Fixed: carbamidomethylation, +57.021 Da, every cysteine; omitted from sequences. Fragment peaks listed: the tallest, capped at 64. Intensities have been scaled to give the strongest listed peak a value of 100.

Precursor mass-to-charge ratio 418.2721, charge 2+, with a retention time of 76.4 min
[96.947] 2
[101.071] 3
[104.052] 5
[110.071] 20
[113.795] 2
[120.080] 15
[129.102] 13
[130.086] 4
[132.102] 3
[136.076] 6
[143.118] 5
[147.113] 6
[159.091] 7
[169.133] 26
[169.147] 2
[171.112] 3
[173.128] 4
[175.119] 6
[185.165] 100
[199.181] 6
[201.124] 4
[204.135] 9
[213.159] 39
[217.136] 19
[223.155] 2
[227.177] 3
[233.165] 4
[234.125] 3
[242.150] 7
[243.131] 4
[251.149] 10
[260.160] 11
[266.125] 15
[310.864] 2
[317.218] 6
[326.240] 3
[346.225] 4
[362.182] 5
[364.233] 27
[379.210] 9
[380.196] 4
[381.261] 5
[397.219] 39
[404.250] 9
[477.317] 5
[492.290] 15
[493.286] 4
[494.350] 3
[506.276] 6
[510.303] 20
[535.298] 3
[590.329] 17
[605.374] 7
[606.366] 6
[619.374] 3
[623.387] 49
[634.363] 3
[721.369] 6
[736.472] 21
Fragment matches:
132.102 y1
260.160 y2
397.219 y3
510.303 y4
623.387 y5
736.472 y6
213.159 b2
326.240 b3
242.150 y2-H2O
243.131 y2-NH3
379.210 y3-H2O
380.196 y3-NH3
492.290 y4-H2O
606.366 y5-NH3
185.165 a2
199.181 internal LL-CO
223.155 internal LH-CO
227.177 internal LL
251.149 internal LH
266.125 internal HQ
364.233 internal LLH
477.317 internal LLLH
101.071 Q immonium
110.071 H immonium
Candidates, best first:
1. VLLLHQL | 0.50
2. VILIHQI | 0.50
The sequence fits with Ile and with Leu.

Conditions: The sample material stems from Cricetulus griseus. Sample conditions: strain: CHO-K1 (monoclonal antibody producing); material: cells; medium: SFM-II; treatment: temperature shift to 31 °C. Proteins were proteolysed with trypsin. Instrument: Orbitrap Eclipse (fragmentation by HCD).